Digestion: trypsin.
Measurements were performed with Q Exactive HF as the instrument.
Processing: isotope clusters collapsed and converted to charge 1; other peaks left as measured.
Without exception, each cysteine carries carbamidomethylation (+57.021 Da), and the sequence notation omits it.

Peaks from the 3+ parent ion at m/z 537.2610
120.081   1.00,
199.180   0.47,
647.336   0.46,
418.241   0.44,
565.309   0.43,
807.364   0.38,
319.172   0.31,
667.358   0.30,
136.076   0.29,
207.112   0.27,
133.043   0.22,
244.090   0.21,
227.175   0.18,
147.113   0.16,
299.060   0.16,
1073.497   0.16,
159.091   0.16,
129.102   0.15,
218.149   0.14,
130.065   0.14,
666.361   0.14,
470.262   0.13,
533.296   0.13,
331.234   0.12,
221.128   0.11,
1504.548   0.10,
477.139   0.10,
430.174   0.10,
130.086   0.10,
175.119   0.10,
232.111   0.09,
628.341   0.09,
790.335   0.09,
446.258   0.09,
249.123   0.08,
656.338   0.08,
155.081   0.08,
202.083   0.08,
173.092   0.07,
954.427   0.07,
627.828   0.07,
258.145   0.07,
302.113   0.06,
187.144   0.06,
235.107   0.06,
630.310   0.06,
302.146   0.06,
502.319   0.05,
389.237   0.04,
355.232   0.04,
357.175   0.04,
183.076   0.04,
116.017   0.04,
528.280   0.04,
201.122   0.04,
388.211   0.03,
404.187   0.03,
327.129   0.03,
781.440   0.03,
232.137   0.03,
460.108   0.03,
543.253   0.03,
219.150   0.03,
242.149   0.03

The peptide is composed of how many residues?
The peptide is 13 residues long.

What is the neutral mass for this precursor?
By the relation M = (m/z − 1.00728) × 3, M is 1608.761 Da.

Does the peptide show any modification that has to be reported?
No, nothing to report.

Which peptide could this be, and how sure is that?
LIQDWFCNSDIAK - 99%

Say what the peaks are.
120.081  Imm-F
199.180  a2+
647.336  y6+
807.364  y7+
133.043  Imm-C(cam)
244.090  int. QD
227.175  b2+
147.113  y1+
159.091  Imm-W
129.102  y1-H2O+
218.149  y2+
470.262  b4+
533.296  y5+
331.234  y3+
477.139  int. CNSD
430.174  int. QDW
130.086  y1-NH3+
628.341  a5+
790.335  y7-NH3+
446.258  y4+
656.338  b5+
202.083  int. NS
954.427  y8+
258.145  y5-H2O++
302.113  int. DW
630.310  y6-NH3+
355.232  b3+
357.175  int. IQD
201.122  y2-NH3+
404.187  y7++
543.253  int. IQDW
219.150  y2+ isotope
242.149  int. IQ

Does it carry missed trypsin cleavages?
No missed cleavages.

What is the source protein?
Acetyl-CoA carboxylase 1 (ACC1, Q38970), residues 2164 to 2176; number of other genes with the same peptide: 3.

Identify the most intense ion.
The ion observed at m/z 120.081 is Imm-F. It represents the immonium ion of phenylalanine.

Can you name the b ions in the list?
b2, b3, b4 and b5.